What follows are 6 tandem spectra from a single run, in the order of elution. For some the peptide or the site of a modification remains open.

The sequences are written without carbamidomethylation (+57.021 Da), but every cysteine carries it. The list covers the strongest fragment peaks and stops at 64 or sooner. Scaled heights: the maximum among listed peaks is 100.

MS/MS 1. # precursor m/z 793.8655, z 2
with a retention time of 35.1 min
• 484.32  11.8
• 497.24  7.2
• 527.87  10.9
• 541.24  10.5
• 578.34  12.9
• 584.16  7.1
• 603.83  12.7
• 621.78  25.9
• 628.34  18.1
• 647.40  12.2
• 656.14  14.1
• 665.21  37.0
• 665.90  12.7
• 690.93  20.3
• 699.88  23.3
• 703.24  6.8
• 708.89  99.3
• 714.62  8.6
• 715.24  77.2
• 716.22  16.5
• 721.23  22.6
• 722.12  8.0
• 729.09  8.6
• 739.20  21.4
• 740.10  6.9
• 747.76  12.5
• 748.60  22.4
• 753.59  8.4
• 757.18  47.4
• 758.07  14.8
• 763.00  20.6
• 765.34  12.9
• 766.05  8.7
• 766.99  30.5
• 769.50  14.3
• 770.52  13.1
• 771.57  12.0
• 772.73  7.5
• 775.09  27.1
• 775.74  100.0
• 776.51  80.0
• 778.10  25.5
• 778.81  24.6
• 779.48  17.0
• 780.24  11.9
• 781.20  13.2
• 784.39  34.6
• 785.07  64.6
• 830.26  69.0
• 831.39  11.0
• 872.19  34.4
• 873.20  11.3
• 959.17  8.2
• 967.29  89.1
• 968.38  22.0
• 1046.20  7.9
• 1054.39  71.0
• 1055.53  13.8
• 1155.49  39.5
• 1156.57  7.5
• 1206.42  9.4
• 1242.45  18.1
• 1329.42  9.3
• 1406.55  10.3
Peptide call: GLSSSTSHDSSCSLR(+6), 99%
Mass error: +4.2 ppm
Observed mass: 1585.716 Da
Annotated peaks: y8++ at 484.32, y9++ at 527.87, y4 at 541.24, y10++ at 578.34, b12++ at 603.83, y11++ at 621.78, y5 at 628.34, y12++ at 665.21, y13++ at 708.89, y6 at 715.24, y6 iso1 at 716.22, b8-H2O at 739.20, b8-H2O iso1 at 740.10, b8 at 757.18, b8 iso1 at 758.07, y14++ at 765.34, p-H2O++ at 785.07, y7 at 830.26, y7 iso1 at 831.39, b9 at 872.19, b9 iso1 at 873.20, b10 at 959.17, y8 at 967.29, y8 iso1 at 968.38, b11 at 1046.20, y9 at 1054.39, y9 iso1 at 1055.53, y10 at 1155.49, y10 iso1 at 1156.57, b12 at 1206.42, y11 at 1242.45, y12 at 1329.42, b14 at 1406.55

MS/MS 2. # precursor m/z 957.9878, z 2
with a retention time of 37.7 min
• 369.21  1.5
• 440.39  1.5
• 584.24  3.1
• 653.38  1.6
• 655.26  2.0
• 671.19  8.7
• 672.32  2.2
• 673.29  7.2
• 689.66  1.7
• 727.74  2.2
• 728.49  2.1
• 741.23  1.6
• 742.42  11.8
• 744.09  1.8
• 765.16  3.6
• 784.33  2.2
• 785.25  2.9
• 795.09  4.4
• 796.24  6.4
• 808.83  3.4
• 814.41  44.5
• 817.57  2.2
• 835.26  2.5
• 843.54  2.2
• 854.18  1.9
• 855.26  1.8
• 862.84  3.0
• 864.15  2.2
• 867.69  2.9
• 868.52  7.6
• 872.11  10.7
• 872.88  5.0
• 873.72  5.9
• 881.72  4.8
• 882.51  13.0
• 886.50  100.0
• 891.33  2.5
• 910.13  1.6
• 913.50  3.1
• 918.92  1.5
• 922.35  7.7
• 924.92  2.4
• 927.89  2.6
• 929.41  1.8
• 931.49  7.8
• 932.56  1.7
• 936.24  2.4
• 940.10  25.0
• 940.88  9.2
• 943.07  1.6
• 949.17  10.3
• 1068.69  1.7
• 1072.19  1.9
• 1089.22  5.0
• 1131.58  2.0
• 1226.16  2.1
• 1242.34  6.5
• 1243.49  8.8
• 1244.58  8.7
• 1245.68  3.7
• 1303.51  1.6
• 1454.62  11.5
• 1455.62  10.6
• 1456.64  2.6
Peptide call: ATGPK(+6)PDSSHFISGSASEK(+6), 99%
Mass error: +4.6 ppm
Observed mass: 1913.961 Da
Annotated peaks: y3 at 369.21, y6 at 584.24, b7-H2O at 655.26, y7 at 671.19, y7 iso1 at 672.32, b7 at 673.29, y14++ at 727.74, b8-H2O at 742.42, y8 at 784.33, y15++ at 795.09, y16++ at 843.54, y17-H2O++ at 862.84, y17++ at 872.11, y18++ at 922.35, y9 at 931.49, y9 iso1 at 932.56, p-H2O++ at 949.17, b11 at 1131.58, b12 at 1244.58, b12 iso1 at 1245.68, y14 at 1454.62, y14 iso1 at 1455.62

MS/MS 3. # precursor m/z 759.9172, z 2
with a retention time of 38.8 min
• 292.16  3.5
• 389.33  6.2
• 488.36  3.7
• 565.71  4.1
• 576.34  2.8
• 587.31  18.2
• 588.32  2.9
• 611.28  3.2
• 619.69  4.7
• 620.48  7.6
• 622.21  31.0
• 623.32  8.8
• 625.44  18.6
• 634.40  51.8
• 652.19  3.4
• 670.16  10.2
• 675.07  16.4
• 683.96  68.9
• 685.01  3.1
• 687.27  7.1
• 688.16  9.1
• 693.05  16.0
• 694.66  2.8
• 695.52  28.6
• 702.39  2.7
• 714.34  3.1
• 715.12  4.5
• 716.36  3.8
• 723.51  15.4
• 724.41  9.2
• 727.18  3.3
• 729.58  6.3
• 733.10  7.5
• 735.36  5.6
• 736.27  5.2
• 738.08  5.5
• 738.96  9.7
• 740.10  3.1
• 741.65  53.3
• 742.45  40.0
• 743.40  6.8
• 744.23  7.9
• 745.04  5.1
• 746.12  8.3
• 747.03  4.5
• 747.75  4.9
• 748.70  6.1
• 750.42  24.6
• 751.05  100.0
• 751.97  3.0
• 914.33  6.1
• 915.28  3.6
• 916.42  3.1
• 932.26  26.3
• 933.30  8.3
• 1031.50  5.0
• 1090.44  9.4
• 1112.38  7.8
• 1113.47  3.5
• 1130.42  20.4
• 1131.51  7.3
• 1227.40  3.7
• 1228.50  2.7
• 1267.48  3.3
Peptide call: ER(+6)HPGSFDVVHVK(+6), 99%
Mass error: +3.7 ppm
Observed mass: 1517.820 Da
Annotated peaks: b2 at 292.16, y5 at 587.31, y5 iso1 at 588.32, b11++ at 634.40, b6-H2O at 652.19, b6 at 670.16, b12++ at 683.96, y12++ at 695.52, y6 at 702.39, p-H2O++ at 751.05, b8-H2O at 914.33, b8 at 932.26, b8 iso1 at 933.30, b9 at 1031.50, y10 at 1090.44, b10-H2O at 1112.38, b10 at 1130.42, b10 iso1 at 1131.51, b11 at 1267.48

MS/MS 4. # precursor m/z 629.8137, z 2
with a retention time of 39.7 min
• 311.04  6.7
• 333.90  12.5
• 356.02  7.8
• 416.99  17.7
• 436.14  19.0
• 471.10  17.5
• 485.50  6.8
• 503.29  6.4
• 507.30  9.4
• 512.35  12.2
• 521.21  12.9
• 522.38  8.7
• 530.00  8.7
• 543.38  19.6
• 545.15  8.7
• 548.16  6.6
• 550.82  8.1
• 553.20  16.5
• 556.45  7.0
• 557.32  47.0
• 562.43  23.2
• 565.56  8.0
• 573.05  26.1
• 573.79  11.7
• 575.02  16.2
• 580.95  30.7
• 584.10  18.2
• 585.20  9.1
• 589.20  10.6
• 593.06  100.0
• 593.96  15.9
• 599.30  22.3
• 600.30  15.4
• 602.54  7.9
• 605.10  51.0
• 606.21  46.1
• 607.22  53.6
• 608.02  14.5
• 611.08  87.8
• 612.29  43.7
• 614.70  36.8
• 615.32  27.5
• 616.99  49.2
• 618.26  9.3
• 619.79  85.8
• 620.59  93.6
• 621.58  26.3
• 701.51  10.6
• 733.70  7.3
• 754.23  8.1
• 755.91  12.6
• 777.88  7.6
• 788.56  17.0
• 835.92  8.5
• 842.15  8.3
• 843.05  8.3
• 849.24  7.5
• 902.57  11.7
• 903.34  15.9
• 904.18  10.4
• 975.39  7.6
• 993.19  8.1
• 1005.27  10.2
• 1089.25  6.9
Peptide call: LGNADSFHYTK(+6), 65% or anything else, 35%
Observed mass: 1257.613 Da
Annotated peaks: b4 at 356.02, y3 at 416.99, b5 at 471.10, b9++ at 503.29, p-H2O++ at 620.59, y5 at 701.51, y6 at 788.56, b8 at 842.15, y7 at 903.34, y7 iso1 at 904.18, b9 at 1005.27, b10-NH3 at 1089.25

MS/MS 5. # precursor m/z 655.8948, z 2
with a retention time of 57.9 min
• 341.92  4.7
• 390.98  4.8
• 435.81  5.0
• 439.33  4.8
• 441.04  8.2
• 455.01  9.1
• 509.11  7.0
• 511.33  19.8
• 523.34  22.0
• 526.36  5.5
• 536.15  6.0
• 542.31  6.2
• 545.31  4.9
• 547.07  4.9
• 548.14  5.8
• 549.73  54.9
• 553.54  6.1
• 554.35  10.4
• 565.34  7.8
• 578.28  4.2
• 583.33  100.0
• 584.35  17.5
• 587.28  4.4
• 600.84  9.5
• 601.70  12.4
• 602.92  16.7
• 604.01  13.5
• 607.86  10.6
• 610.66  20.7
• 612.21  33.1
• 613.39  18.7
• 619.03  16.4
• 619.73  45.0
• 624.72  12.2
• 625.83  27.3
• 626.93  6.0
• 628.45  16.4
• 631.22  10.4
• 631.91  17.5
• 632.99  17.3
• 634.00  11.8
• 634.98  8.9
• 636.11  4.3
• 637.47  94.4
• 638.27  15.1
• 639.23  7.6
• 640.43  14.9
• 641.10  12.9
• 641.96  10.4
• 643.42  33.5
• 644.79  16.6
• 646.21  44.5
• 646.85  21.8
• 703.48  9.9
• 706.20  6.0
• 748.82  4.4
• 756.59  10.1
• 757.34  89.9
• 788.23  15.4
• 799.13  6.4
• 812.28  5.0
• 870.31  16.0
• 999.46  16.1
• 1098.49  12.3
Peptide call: LVVELPHPVSSK(+6), 99%
Mass error: +3.8 ppm
Observed mass: 1309.775 Da
Annotated peaks: y8++ at 435.81, b4 at 441.04, y5 at 523.34, a5 at 526.36, y10++ at 549.73, b5 at 554.35, p-H2O++ at 646.85, y7 at 757.34, b7 at 788.23, y8 at 870.31, y9 at 999.46, y10 at 1098.49

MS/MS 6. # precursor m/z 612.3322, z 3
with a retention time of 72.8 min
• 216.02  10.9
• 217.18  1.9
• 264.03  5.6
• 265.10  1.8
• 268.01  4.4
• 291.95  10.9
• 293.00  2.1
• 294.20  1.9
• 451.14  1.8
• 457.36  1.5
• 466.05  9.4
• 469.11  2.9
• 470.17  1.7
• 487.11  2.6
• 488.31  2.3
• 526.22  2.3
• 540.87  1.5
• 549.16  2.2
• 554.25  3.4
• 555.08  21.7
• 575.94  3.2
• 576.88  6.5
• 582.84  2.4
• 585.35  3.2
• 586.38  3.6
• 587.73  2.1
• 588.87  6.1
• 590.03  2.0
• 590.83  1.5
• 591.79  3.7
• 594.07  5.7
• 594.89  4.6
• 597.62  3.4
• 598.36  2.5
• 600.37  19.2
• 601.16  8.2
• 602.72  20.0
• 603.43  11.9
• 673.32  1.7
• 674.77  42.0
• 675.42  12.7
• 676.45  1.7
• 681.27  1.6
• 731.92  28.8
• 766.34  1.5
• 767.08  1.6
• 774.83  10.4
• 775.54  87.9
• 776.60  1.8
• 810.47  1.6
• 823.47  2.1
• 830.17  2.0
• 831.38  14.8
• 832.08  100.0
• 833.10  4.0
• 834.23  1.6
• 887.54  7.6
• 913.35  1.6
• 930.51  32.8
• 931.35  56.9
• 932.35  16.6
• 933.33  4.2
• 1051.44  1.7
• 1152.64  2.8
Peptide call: ATISNPVTGALETVHYR(+6), 99%
Mass error: +3.7 ppm
Observed mass: 1833.975 Da
Annotated peaks: b5 at 487.11, y9++ at 526.22, y15+++ at 555.08, y10++ at 576.88, y16+++ at 588.87, y12++ at 674.77, y13++ at 731.92, y14++ at 775.54, y15++ at 832.08, y10 at 1152.64

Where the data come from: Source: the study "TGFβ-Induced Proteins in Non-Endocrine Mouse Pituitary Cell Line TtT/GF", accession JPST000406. Sample origin: Mus musculus. Digestion: trypsin. Mass spectrometer used: LTQ Orbitrap. Fragment m/z values are accurate only to about 0.5.